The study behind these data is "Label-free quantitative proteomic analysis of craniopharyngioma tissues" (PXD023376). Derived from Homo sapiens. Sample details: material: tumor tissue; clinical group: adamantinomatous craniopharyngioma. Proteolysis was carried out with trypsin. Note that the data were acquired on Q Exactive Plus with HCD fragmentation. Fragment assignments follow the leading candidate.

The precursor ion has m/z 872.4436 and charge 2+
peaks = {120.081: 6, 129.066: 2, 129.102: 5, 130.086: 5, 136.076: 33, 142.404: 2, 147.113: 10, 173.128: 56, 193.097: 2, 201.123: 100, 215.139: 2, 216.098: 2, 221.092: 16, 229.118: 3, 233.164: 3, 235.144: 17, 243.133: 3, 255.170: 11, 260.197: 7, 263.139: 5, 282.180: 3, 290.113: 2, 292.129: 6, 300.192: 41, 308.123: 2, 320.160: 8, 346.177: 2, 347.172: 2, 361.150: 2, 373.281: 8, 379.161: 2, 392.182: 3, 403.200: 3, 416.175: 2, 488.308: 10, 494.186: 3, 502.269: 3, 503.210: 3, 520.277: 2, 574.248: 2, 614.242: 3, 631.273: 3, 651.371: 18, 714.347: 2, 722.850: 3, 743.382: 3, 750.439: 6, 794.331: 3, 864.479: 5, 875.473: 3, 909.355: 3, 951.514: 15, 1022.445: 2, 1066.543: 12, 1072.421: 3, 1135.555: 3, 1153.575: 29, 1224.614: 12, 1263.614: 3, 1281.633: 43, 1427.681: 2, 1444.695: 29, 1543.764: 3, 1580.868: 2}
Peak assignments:
- y1, 147.11
- y2, 260.20
- y3, 373.28
- y4, 488.31
- y5, 651.37
- y6, 750.44
- y7, 864.48
- y8, 951.51
- y9, 1066.54
- y10, 1153.58
- y11, 1224.61
- y12, 1281.63
- y13, 1444.70
- y13 2+, 722.85
- y14, 1543.76
- b2, 201.12
- b3, 300.19
- b5, 520.28
- y1-H2O, 129.10
- y1-NH3, 130.09
- y10-H2O, 1135.56
- y12-H2O, 1263.61
- y13-NH3, 1427.68
- b3-H2O, 282.18
- b5-H2O, 502.27
- a2, 173.13
- internal-GA, 129.07
- internal-YG-CO, 193.10
- internal-GAS, 216.10
- internal-YG, 221.09
- internal-DL, 229.12
- internal-VY-CO, 235.14
- internal-VY, 263.14
- internal-YGA, 292.13
- internal-VYG, 320.16
- internal-YGAS, 379.16
- internal-YDL, 392.18
- internal-DSNV, 416.18
- Y immonium, 136.08
Hits:
* SLVYGASDSNVYDLLK (99%)
PTMs: none
Chemical formula: C78H122N18O27
Mass error: -0.0 ppm
Share of listed intensity explained: 88%
Observed mass: 1742.873 Da
Specificity: one end was not made by the enzyme
Order not fixed by the main ion series: S1-L2